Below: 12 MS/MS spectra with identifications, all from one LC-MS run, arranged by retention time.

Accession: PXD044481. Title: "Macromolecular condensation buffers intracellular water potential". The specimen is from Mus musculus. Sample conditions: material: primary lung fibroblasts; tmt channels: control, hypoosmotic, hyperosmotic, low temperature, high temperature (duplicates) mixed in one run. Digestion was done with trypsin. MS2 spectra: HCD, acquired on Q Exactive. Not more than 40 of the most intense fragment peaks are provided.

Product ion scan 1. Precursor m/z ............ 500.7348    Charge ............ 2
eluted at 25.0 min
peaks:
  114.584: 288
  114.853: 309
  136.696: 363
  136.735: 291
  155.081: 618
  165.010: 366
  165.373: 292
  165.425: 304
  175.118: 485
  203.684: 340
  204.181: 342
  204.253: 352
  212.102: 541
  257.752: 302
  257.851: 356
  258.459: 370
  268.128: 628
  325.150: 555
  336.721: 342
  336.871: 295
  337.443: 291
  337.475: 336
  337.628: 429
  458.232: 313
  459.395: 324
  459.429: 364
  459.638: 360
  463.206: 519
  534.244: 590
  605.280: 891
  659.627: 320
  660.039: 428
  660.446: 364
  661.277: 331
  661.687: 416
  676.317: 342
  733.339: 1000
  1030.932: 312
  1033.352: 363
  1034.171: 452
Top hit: [+42.0106]-AGPGAAAGC[+57.0215]AR
Estimated confidence: almost certain, 99%
Lower-ranked matches: none
PTMs: acetylation on the N-terminus and carbamidomethylation on C9
Formula: C39H65N15O14S
Calculated monoisotopic mass: 999.4556 Da
Precursor error: -0.6 ppm
Source protein: MIA SH3 domain ER export factor 2 (Mia2, H3BJS0)
Precursor neutral mass: 999.455 Da
Assignments:
175.118	y1
212.102	int. GPG
268.128	b3
325.150	b4
463.206	y4
534.244	y5
605.280	y6
676.317	y7
733.339	y8

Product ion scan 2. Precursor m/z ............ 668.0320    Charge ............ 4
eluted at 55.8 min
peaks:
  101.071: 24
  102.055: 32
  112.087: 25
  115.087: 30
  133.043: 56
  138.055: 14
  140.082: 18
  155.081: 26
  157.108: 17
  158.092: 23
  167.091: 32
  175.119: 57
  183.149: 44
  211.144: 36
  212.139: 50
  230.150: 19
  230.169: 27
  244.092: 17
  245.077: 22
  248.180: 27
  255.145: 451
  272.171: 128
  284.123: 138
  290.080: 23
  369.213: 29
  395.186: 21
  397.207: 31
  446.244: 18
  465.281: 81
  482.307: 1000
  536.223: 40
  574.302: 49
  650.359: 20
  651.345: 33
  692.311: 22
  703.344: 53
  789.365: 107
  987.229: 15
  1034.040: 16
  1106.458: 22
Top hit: [+229.1629]-DTQEC[+57.0215]QDIDEC[+57.0215]EQPGVC[+57.0215]SGGR
Estimated confidence: highly likely, 90%
Lower-ranked matches: none
PTMs: a TMT 6/10/11-plex tag on the N-terminus, carbamidomethylation on C5, carbamidomethylation on C11 and carbamidomethylation on C17
Formula: C100[13C]4H166N31[15N]O44S3
Calculated monoisotopic mass: 2668.1002 Da
Precursor error: -0.5 ppm
Source protein: Latent-transforming growth factor beta-binding protein 2 (Ltbp2, O08999)
Precursor neutral mass: 2668.099 Da
Assignments:
101.071	Imm-Q
102.055	Imm-E
112.087	Imm-R-NH3
133.043	Imm-C(cam)
157.108	y1-H2O
158.092	y1-NH3
175.119	y1
230.169	tag ion
395.186	y8^2
446.244	b2
536.223	y5
574.302	b3
692.311	y7
703.344	b4
789.365	y8
1106.458	b7

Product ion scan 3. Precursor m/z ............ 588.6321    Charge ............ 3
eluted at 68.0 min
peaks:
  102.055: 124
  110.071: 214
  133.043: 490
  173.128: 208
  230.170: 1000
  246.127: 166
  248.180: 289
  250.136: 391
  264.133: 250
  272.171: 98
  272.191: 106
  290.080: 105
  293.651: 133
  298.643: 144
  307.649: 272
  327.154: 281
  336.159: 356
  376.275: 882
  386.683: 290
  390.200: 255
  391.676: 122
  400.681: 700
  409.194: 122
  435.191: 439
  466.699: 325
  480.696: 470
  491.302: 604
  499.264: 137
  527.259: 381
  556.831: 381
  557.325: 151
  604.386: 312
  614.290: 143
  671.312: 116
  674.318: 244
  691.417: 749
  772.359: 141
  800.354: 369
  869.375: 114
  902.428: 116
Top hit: [+229.1629]-C[+57.0215]HSGEC[+57.0215]ISLDK[+229.1629]
Estimated confidence: almost certain, 99%
Lower-ranked matches: none
PTMs: a TMT 6/10/11-plex tag on the N-terminus, carbamidomethylation on C1, carbamidomethylation on C6 and a TMT 6/10/11-plex tag on K11
Formula: C67[13C]8H124N18[15N]2O24S2
Calculated monoisotopic mass: 1762.8748 Da
Precursor error: -0.2 ppm
Source protein: Low-density lipoprotein receptor (Ldlr, P35951)
Precursor neutral mass: 1762.874 Da
Assignments:
102.055	Imm-E
110.071	Imm-H
133.043	Imm-C(cam)
230.170	tag ion
264.133	b2^2
290.080	int. EC[+57.0215]
298.643	b3-H2O^2
307.649	b3^2
327.154	b4-H2O^2
336.159	b4^2
376.275	y1
390.200	b1
391.676	b5-H2O^2
400.681	b5^2
480.696	b6^2
491.302	y2
499.264	a2
527.259	b2
604.386	y3
614.290	b3
671.312	b4
691.417	y4
772.359	a5
800.354	b5

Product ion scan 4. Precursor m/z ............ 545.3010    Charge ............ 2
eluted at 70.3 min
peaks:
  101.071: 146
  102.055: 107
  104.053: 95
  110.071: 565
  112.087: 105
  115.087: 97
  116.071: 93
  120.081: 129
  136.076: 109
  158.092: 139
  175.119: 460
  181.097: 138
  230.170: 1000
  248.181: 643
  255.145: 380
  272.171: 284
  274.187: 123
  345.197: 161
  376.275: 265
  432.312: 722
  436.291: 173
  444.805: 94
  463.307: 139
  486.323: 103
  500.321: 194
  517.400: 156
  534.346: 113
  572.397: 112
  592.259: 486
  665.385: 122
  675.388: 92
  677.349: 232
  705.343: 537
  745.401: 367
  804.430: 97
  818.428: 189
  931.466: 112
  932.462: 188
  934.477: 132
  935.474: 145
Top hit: [+229.1629]-DSC[+57.0215]LIPR
Estimated confidence: almost certain, 99%
Lower-ranked matches: none
PTMs: a TMT 6/10/11-plex tag on the N-terminus and carbamidomethylation on C3
Formula: C43[13C]4H81N12[15N]O14S
Calculated monoisotopic mass: 1088.5851 Da
Precursor error: +2.1 ppm
Source protein: Family with sequence similarity 107, member B (Fam107b, A0A2I3BR29)
Precursor neutral mass: 1088.587 Da
Assignments:
112.087	Imm-R-NH3
158.092	y1-NH3
175.119	y1
230.170	tag ion
255.145	y2-NH3
272.171	y2
345.197	b1
592.259	b3
677.349	a4
705.343	b4
745.401	y6
818.428	b5

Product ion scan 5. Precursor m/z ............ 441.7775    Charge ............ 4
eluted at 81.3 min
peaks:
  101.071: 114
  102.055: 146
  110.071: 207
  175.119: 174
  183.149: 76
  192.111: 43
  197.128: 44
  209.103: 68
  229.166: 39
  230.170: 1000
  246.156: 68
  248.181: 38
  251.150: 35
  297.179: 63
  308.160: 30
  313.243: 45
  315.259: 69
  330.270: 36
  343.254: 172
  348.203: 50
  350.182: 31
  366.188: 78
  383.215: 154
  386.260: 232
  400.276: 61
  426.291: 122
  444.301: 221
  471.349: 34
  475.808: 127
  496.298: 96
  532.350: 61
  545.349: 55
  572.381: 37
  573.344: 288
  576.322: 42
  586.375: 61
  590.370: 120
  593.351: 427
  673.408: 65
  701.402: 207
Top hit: [+229.1629]-LTEQLK[+229.1629]PLHAR
Estimated confidence: almost certain, 99%
Lower-ranked matches: none
PTMs: a TMT 6/10/11-plex tag on the N-terminus and a TMT 6/10/11-plex tag on K6
Formula: C74[13C]8H140N20[15N]2O20
Calculated monoisotopic mass: 1763.0823 Da
Precursor error: -0.8 ppm
Source protein: Dedicator of cytokinesis protein 5 (Dock5, B2RY04)
Precursor neutral mass: 1763.081 Da
Assignments:
101.071	Imm-Q
102.055	Imm-E
110.071	Imm-H
175.119	y1
192.111	y3^2
209.103	int. HA
230.170	tag ion
246.156	y2
251.150	int. LH
297.179	y5^2
315.259	a1
343.254	b1
348.203	int. PLH
366.188	y3-NH3
383.215	y3
426.291	b2-H2O
444.301	b2
471.349	int. LK[+229.1629]
475.808	y6^2
496.298	y4
532.350	y7^2
545.349	a3
573.344	b3
576.322	y5-NH3
586.375	b6^2
593.351	y5
673.408	a4
701.402	b4

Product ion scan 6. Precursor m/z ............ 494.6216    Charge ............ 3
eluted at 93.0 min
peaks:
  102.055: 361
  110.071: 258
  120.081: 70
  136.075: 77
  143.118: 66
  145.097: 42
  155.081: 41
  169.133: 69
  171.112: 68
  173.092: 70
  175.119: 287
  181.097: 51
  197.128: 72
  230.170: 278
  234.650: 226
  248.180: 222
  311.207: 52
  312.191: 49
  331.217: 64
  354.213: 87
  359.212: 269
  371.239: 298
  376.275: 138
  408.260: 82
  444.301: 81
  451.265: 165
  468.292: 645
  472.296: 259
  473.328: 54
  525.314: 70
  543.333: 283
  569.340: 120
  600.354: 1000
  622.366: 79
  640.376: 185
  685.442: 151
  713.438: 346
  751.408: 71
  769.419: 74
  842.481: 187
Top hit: [+229.1629]-EIAGLEATPPVR
Estimated confidence: almost certain, 99%
Lower-ranked matches: none
PTMs: a TMT 6/10/11-plex tag on the N-terminus
Formula: C63[13C]4H113N16[15N]O20
Calculated monoisotopic mass: 1480.8452 Da
Precursor error: -1.5 ppm
Source protein: Inactive tyrosine-protein kinase PEAK1 (Peak1, Q69Z38)
Precursor neutral mass: 1480.843 Da
Assignments:
102.055	Imm-E
143.118	int. GL-CO
145.097	int. AT-CO
155.081	int. AT-H2O
169.133	int. PV-CO
171.112	int. GL
173.092	int. AT
175.119	y1
197.128	int. PV
230.170	tag ion
234.650	y4^2
331.217	a1
354.213	y3-NH3
359.212	b1
371.239	y3
444.301	a2
451.265	y4-NH3
468.292	y4
472.296	b2
543.333	b3
569.340	y5
600.354	b4
622.366	y6-H2O
640.376	y6
685.442	a5
713.438	b5
751.408	y7-H2O
769.419	y7
842.481	b6

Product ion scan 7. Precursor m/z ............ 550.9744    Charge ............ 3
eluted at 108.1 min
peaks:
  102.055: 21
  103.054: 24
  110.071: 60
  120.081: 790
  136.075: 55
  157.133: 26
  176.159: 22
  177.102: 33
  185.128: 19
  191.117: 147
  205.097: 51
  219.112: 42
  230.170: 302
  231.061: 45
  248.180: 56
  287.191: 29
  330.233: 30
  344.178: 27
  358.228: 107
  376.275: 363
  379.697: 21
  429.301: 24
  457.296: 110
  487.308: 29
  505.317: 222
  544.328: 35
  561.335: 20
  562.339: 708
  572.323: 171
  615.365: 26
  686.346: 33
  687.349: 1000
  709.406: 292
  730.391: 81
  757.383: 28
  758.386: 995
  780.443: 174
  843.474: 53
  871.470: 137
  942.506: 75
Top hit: [+229.1629]-GAVDDAIAFGEK[+229.1629]
Estimated confidence: almost certain, 99%
Lower-ranked matches: none
PTMs: a TMT 6/10/11-plex tag on the N-terminus and a TMT 6/10/11-plex tag on K12
Formula: C68[13C]8H121N15[15N]2O23
Calculated monoisotopic mass: 1649.9030 Da
Precursor error: -1.0 ppm
Source protein: Inactive tyrosine-protein kinase PEAK1 (Peak1, Q69Z38)
Precursor neutral mass: 1649.901 Da
Assignments:
102.055	Imm-E
120.081	Imm-F
157.133	int. AI-CO
177.102	int. FG-CO
185.128	int. AI
191.117	int. AF-CO
205.097	int. FG
219.112	int. AF
230.170	tag ion
231.061	int. DD
287.191	b1
330.233	a2
358.228	b2
376.275	y1
429.301	a3
457.296	b3
487.308	y2-H2O
505.317	y2
544.328	y3-H2O
562.339	y3
572.323	b4
687.349	b5
709.406	y4
730.391	a6
758.386	b6
780.443	y5
843.474	a7
871.470	b7
942.506	b8

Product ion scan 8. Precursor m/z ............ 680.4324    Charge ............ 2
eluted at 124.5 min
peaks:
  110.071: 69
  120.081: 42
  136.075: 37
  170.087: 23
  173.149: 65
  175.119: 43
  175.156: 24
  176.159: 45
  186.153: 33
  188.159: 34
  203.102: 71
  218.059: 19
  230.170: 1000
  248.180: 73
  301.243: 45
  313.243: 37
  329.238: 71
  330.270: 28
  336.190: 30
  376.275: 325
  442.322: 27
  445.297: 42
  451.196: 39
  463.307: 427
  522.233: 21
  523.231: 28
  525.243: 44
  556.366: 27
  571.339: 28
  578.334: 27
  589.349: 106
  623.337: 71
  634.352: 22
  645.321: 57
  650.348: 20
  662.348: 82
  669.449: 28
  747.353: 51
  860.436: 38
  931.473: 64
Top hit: [+229.1629]-VINLIDSK[+229.1629]
Estimated confidence: almost certain, 99%
Lower-ranked matches: none
PTMs: a TMT 6/10/11-plex tag on the N-terminus and a TMT 6/10/11-plex tag on K8
Formula: C56[13C]8H112N12[15N]2O17
Calculated monoisotopic mass: 1358.8539 Da
Precursor error: -2.7 ppm
Source protein: Aldehyde dehydrogenase, dimeric NADP-preferring (Aldh3a1, P47739)
Precursor neutral mass: 1358.850 Da
Assignments:
230.170	tag ion
301.243	a1
329.238	b1
376.275	y1
442.322	b2
445.297	y2-H2O
463.307	y2
556.366	b3
578.334	y3
669.449	b4

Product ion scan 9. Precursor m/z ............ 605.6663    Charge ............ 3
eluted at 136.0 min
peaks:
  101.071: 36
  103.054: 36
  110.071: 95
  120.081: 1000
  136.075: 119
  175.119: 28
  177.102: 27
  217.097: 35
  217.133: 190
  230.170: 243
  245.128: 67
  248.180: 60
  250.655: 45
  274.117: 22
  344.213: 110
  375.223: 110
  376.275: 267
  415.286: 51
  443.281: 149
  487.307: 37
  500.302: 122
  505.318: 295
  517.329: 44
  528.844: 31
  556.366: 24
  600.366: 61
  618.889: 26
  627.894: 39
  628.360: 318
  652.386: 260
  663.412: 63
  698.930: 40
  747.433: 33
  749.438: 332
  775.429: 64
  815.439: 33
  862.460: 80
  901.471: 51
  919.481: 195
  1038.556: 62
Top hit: [+229.1629]-NVGQFSGFPFEK[+229.1629]
Estimated confidence: almost certain, 99%
Lower-ranked matches: none
PTMs: a TMT 6/10/11-plex tag on the N-terminus and a TMT 6/10/11-plex tag on K12
Formula: C80[13C]8H129N17[15N]2O22
Calculated monoisotopic mass: 1813.9769 Da
Precursor error: +0.1 ppm
Source protein: Protein DEK (Dek, Q7TNV0)
Precursor neutral mass: 1813.977 Da
Assignments:
101.071	Imm-Q
120.081	Imm-F
217.133	int. FP-CO
230.170	tag ion
245.128	int. FP
344.213	b1
375.223	y4^2
376.275	y1
415.286	a2
443.281	b2
487.307	y2-H2O
500.302	b3
505.318	y2
600.366	a4
628.360	b4
652.386	y3
747.433	a5
749.438	y4
775.429	b5
862.460	b6
901.471	b7-H2O
919.481	b7

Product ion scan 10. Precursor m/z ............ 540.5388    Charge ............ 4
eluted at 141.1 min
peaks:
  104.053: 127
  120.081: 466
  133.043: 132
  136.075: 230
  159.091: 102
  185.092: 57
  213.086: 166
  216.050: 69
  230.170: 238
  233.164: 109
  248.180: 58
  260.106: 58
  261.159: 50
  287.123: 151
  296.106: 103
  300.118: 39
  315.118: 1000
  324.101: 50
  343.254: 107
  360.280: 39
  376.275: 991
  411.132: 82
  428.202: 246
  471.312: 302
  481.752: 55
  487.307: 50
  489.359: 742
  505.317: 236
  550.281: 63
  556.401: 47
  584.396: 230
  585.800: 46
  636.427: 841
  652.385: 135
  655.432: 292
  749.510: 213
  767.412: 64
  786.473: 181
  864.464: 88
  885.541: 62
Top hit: [+229.1629]-IQLAMVC[+57.0215]YSPDFEK[+229.1629]
Estimated confidence: almost certain, 99%
Lower-ranked matches: none
PTMs: a TMT 6/10/11-plex tag on the N-terminus, carbamidomethylation on C7 and a TMT 6/10/11-plex tag on K14
Formula: C92[13C]8H157N19[15N]2O27S2
Calculated monoisotopic mass: 2158.1208 Da
Precursor error: +2.4 ppm
Source protein: Glutathione S-transferase Mu 2 (Gstm2, P15626)
Precursor neutral mass: 2158.126 Da
Assignments:
104.053	Imm-M
120.081	Imm-F
133.043	Imm-C(cam)
136.075	Imm-Y
185.092	int. SP
213.086	int. PD
230.170	tag ion
260.106	int. VC[+57.0215]
296.106	int. C[+57.0215]Y-CO
300.118	int. SPD
324.101	int. C[+57.0215]Y
343.254	b1
376.275	y1
411.132	int. C[+57.0215]YS
471.312	b2
487.307	y2-H2O
505.317	y2
556.401	a3
584.396	b3
652.385	y3
655.432	b4
767.412	y4
786.473	b5
864.464	y5
885.541	b6

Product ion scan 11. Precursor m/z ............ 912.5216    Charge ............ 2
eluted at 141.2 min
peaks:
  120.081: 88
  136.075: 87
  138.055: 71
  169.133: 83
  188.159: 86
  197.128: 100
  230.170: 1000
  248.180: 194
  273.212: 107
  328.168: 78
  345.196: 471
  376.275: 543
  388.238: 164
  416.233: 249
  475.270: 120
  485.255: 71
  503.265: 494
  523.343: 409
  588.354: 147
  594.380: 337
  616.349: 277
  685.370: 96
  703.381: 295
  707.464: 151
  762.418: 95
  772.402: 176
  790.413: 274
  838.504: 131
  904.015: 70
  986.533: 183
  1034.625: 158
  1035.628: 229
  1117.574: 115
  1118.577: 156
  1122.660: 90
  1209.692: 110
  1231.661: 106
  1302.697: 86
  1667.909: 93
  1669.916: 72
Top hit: [+229.1629]-DASLSSPVMLAFK[+229.1629]
Estimated confidence: almost certain, 99%
Lower-ranked matches: none
PTMs: a TMT 6/10/11-plex tag on the N-terminus and a TMT 6/10/11-plex tag on K13
Formula: C77[13C]8H140N16[15N]2O23S
Calculated monoisotopic mass: 1823.0269 Da
Precursor error: +1.0 ppm
Source protein: Translin-associated protein X (Tsnax, Q9QZE7)
Precursor neutral mass: 1823.029 Da
Assignments:
120.081	Imm-F
169.133	int. PV-CO
197.128	int. PV
230.170	tag ion
328.168	int. PVM
345.196	b1
376.275	y1
388.238	a2
416.233	b2
475.270	a3
485.255	b3-H2O
503.265	b3
523.343	y2
588.354	a4
594.380	y3
616.349	b4
685.370	b5-H2O
703.381	b5
707.464	y4
762.418	a6
772.402	b6-H2O
790.413	b6
838.504	y5
986.533	b8
1034.625	y7
1117.574	b9
1118.577	b9 isotope

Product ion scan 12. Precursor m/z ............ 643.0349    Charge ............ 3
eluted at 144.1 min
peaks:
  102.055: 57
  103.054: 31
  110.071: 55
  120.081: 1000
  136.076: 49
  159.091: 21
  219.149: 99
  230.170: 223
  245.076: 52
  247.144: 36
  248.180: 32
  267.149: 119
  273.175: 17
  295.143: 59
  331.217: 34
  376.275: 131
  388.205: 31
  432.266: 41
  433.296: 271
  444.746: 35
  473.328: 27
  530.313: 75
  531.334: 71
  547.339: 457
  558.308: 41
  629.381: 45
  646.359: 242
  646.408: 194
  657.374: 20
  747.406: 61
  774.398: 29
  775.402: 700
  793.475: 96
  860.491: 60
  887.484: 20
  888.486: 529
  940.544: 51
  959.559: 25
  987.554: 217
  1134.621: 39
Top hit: [+229.1629]-TTVDELVFFVNGK[+229.1629]
Estimated confidence: almost certain, 99%
Lower-ranked matches: none
PTMs: a TMT 6/10/11-plex tag on the N-terminus and a TMT 6/10/11-plex tag on K13
Formula: C84[13C]8H145N17[15N]2O25
Calculated monoisotopic mass: 1926.0868 Da
Precursor error: -2.0 ppm
Source protein: Xanthine dehydrogenase/oxidase (Xdh, Q00519)
Precursor neutral mass: 1926.083 Da
Assignments:
102.055	Imm-E
120.081	Imm-F
219.149	int. VF-CO
230.170	tag ion
245.076	int. DE
247.144	int. VF
267.149	int. FF-CO
295.143	int. FF
331.217	b1
376.275	y1
432.266	b2
433.296	y2
530.313	y3-NH3
531.334	b3
547.339	y3
629.381	y4-NH3
646.359	b4
646.408	y4
747.406	a5
775.402	b5
793.475	y5
860.491	a6
888.486	b6
940.544	y6
959.559	a7
987.554	b7
1134.621	b8